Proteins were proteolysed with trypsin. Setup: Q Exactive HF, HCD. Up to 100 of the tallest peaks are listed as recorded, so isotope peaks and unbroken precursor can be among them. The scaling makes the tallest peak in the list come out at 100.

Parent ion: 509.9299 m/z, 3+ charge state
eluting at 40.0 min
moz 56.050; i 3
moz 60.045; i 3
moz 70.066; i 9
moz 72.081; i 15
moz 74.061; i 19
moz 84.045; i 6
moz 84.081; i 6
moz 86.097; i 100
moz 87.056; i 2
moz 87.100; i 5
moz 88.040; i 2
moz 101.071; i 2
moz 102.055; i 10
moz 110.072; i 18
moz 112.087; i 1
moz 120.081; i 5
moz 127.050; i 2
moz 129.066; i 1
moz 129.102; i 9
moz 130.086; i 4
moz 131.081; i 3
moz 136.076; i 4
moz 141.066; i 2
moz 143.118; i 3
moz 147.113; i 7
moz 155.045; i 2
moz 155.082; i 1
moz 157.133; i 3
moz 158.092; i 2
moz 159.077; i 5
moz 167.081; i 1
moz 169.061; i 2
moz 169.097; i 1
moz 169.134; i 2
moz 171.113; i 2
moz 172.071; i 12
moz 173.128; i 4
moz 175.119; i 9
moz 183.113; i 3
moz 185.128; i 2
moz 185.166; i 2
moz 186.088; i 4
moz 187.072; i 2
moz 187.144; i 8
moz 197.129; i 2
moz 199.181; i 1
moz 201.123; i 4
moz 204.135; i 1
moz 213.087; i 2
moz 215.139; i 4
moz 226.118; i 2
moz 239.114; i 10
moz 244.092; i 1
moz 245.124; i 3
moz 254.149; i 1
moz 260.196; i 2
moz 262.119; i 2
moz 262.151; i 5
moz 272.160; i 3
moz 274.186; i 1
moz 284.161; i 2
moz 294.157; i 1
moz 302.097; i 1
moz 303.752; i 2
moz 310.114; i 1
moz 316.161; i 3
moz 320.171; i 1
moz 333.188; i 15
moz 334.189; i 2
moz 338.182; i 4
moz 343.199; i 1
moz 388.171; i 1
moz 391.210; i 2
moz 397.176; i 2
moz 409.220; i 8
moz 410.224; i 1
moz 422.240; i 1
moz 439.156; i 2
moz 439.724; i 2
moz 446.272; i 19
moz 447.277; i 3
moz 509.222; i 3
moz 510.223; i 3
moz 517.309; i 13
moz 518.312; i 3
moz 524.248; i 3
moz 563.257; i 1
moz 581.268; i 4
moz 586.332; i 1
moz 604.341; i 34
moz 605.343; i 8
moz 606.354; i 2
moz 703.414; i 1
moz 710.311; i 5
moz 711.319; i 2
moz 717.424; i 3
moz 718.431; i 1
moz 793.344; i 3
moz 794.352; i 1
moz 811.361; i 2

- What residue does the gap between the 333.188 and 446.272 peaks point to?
  The gap equals 113.084 and corresponds to leucine or isoleucine (L/I), which has a residue mass of 113.084.

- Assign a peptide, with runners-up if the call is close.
    HTVAN(+0.98)GETLSALASR, very high, 99%

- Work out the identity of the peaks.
  imm. L/I 86.10, y6 604.34, imm. T 74.06, y4 446.27, imm. H 110.07, imm. V 72.08, y3 333.19, y5 517.31, imm. E 102.06, b2 239.11, y1 175.12, int(TL-CO) 187.14, y6 isotope 605.34, b4 409.22, imm. E-H2O 84.05, imm. L/I isotope 87.10, int(SA) 159.08, b7 710.31, y2 262.15, int(TL) 215.14, b3 338.18, int(TV) 201.12, int(TV-CO) 173.13, b6 581.27, int(SA-CO) 131.08, y5 isotope 518.31, y2-NH3 245.12, int(VA-CO) 143.12, y7 717.42, b8-H2O 793.34, int(TV-H2O) 183.11, y3-NH3 316.16, y4 isotope 447.28, int(AL-CO) 157.13, imm. S 60.05, int(TVA) 272.16, b5 524.25, y1-NH3 158.09, y3 isotope 334.19, b8-H2O++ 397.18, int(AL) 185.13, b8 811.36, int(SA-H2O) 141.07, int(AN(+0.98)) 187.07, b4-H2O 391.21, int(VA) 171.11, b7 isotope 711.32, int(TL-H2O) 197.13, imm. R-NH3 112.09, b4 isotope 410.22, int(TVA-H2O) 254.15, y6-H2O 586.33, int(SALA) 343.20, b6-H2O 563.26, int(AN(+0.98)G) 244.09, b3-H2O 320.17, b8-H2O isotope 794.35, int(N(+0.98)GE) 302.10, y7 isotope 718.43